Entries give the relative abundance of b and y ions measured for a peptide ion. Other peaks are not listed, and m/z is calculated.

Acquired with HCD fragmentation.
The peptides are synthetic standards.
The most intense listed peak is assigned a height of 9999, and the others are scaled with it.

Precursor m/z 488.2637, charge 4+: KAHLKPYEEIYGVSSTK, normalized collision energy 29
* mass:147.113, int:800, ann:y1
* mass:200.139, int:400, ann:b2
* mass:211.616, int:400, ann:y4^2
* mass:248.160, int:1100, ann:y2
* mass:261.150, int:300, ann:y5^2
* mass:335.193, int:1200, ann:y3
* mass:337.198, int:700, ann:b3
* mass:366.198, int:400, ann:b9^3
* mass:371.193, int:1500, ann:y7^2
* mass:419.750, int:200, ann:b7^2
* mass:422.225, int:7402, ann:y4
* mass:450.282, int:1500, ann:b4
* mass:484.272, int:900, ann:b8^2
* mass:492.256, int:100, ann:y9^2
* mass:521.293, int:1600, ann:y5
* mass:548.793, int:9301, ann:b9^2
* mass:578.314, int:9999, ann:y6
* mass:605.335, int:8300, ann:b10^2
* mass:686.867, int:500, ann:b11^2
* mass:715.377, int:2500, ann:b12^2
* mass:741.378, int:3701, ann:y7
* mass:764.912, int:200, ann:b13^2
* mass:838.493, int:100, ann:b7
* mass:967.536, int:100, ann:b8
* mass:1096.579, int:500, ann:b9

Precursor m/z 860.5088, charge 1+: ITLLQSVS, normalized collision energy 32
* mass:215.139, int:9721, ann:b2
* mass:328.223, int:9999, ann:b3
* mass:420.209, int:2778, ann:y4
* mass:441.307, int:5278, ann:b4
* mass:656.398, int:2221, ann:b6

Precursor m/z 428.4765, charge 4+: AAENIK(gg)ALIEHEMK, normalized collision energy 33
* mass:143.081, int:5097, ann:b2
* mass:147.113, int:3701, ann:y1
* mass:272.124, int:900, ann:b3
* mass:272.631, int:1200, ann:y4^2
* mass:278.153, int:3701, ann:y2
* mass:337.152, int:300, ann:y5^2
* mass:386.167, int:1800, ann:b4
* mass:393.694, int:2099, ann:y6^2
* mass:407.196, int:2099, ann:y3
* mass:442.580, int:400, ann:y10^3
* mass:450.236, int:1899, ann:y7^2
* mass:485.755, int:2800, ann:y8^2
* mass:499.251, int:1500, ann:b5
* mass:544.255, int:6601, ann:y4
* mass:606.824, int:2800, ann:y9^2
* mass:663.366, int:1300, ann:y10^2
* mass:673.297, int:9999, ann:y5
* mass:720.387, int:600, ann:y11^2
* mass:741.389, int:300, ann:b6
* mass:786.381, int:8197, ann:y6
* mass:899.466, int:3798, ann:y7
* mass:970.503, int:3999, ann:y8
* mass:1212.641, int:600, ann:y9